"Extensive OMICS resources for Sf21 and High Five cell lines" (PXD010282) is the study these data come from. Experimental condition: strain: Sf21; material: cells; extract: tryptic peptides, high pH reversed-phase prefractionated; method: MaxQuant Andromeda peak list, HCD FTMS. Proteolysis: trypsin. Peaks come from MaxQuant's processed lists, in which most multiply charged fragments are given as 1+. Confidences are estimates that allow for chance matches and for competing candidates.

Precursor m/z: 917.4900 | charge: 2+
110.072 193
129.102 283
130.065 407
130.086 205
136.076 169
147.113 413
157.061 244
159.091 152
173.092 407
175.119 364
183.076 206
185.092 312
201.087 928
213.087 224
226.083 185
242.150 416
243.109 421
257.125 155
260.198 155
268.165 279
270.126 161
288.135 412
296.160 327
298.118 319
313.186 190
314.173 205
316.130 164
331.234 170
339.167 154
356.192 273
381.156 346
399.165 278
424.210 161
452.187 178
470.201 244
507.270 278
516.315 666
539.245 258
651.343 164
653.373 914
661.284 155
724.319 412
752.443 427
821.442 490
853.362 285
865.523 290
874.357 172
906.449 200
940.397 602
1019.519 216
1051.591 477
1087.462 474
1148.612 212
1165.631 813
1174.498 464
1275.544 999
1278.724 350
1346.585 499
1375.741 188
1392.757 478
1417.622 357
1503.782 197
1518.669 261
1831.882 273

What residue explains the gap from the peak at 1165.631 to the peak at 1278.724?
A gap of 113.093 fits leucine or isoleucine (L/I), residue mass 113.084.

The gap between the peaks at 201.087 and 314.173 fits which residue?
Gap of 113.086 observed, consistent with residue mass 113.084 for leucine or isoleucine (L/I).

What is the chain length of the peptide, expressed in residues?
It contains 17 residues.

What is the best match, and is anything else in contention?
EAIQNLNGEIVHGQAIK - very high

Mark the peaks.
b2 (201.087); y6 (653.373); y11 (1165.631); y5 (516.315); y13 (1392.757); y10 (1051.591); y7 (752.443); int(QN) (243.109); int(IQ) (242.150); y1 (147.113); a2 (173.092); y12 (1278.724); b3-H2O (296.160); y8 (865.523); y1-H2O (129.102); int(IQN) (356.192); b5-NH3 (539.245); y11-NH3 (1148.612); b2-H2O (183.076); y1-NH3 (130.086); b3 (314.173); Imm-H (110.072); int(AIQ) (313.186); y13-NH3 (1375.741); y3 (331.234); b6-H2O (651.343); y2 (260.198); int(GQA) (257.125)

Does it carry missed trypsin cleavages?
No missed cleavages.